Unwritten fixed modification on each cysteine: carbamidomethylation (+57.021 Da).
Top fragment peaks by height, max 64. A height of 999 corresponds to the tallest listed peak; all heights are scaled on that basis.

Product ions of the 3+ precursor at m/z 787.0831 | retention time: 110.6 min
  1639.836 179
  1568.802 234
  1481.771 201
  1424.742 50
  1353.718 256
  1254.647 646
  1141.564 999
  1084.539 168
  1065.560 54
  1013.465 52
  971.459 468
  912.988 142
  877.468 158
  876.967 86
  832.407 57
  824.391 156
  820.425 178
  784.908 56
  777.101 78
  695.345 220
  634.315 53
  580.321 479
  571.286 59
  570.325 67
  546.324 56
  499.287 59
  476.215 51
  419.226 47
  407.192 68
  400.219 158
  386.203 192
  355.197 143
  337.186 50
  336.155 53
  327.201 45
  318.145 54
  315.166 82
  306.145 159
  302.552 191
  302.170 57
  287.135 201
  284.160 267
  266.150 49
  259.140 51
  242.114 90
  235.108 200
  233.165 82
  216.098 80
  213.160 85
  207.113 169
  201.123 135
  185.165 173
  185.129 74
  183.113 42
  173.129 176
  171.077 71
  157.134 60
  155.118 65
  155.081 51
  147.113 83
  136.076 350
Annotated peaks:
ion	m/z
y1	147.11
y4	580.32
y5	695.35
y6	824.39
y7	971.46
y8	1084.54
y9	1141.56
y9(2+)	571.29
y10	1254.65
y11	1353.72
y12	1424.74
y13	1481.77
y14	1568.80
y14(2+)	784.91
y15	1639.84
y15(2+)	820.43
y16(2+)	876.97
b2	201.12
b3	302.17
b2-H2O	183.11
b3-H2O	284.16
b4-H2O	355.20
a2	173.13
internal AI-CO	157.13
internal AI	185.13
internal VL-CO	185.17
internal AY-CO	207.11
internal VL	213.16
internal ASG	216.10
internal AY	235.11
internal ASGA	287.14
internal AYA	306.15
internal SGAV	315.17
internal TAY-H2O	318.15
internal TAY	336.16
internal TAYA	407.19
internal AYAI	419.23
immonium Y	136.08
y16(2+) 13C	877.47
Assignment: LSTAYAIASGAVLGIFEDNRYK, 0.99
Mods: none
Formula: C107H167N27O33
Theoretical neutral mass: 2358.2220 Da
Backbone bonds with an ion: 16 of 21
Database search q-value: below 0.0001
From protein: Cytosol aminopeptidase domain-containing protein (KK1_024504, A0A151SFR0)
Location: 193-214
Species: Cajanus cajan
Neutral mass: 2358.227 Da
Residues whose order the peaks leave open: L1-S2, A4-A6, N19-Y21

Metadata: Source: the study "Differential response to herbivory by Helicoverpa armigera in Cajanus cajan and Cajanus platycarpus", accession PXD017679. The sample under study is from Cajanus cajan. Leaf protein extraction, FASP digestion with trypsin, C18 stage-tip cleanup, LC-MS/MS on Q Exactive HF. Proteins were digested with trypsin. The instrument was Q Exactive HF.